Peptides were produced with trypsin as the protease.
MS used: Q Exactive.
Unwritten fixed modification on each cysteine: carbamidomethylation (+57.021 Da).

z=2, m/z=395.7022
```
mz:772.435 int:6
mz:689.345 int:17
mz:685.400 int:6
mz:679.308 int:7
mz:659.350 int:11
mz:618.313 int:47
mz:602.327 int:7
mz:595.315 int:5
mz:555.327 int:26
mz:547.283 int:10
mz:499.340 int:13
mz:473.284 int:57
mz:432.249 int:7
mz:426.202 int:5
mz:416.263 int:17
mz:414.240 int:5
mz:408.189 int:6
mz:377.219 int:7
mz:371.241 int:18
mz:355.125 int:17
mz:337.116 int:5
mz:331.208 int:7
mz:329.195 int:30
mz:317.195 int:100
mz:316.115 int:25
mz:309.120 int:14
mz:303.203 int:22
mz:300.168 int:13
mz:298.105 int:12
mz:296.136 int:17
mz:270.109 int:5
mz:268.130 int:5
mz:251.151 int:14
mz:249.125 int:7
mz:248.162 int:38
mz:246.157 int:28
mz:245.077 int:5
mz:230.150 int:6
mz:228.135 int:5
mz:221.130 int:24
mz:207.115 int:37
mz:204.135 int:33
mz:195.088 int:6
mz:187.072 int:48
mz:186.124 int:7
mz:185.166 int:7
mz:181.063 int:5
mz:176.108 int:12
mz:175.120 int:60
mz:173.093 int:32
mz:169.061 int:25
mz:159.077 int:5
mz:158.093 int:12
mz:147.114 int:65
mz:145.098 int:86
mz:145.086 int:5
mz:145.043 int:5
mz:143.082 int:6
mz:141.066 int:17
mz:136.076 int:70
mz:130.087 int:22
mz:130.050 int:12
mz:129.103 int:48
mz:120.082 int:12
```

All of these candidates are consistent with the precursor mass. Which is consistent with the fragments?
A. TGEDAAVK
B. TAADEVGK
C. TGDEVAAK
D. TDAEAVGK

Answer: B (TAADEVGK). Number of matched b and y ions: 3 for A, 8 for B, 3 for C and 4 for D.

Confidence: 99%
What each peak is: {"145.098": "a2", "147.114": "y1", "129.103": "y1-H2O", "618.313": "y6", "204.135": "y2", "173.093": "b2", "316.115": "ADE internal", "130.087": "y1-NH3", "303.203": "y3", "689.345": "y7", "298.105": "ADE-H2O internal", "547.283": "y5", "432.249": "y4", "186.124": "y2-H2O", "414.240": "y4-H2O"}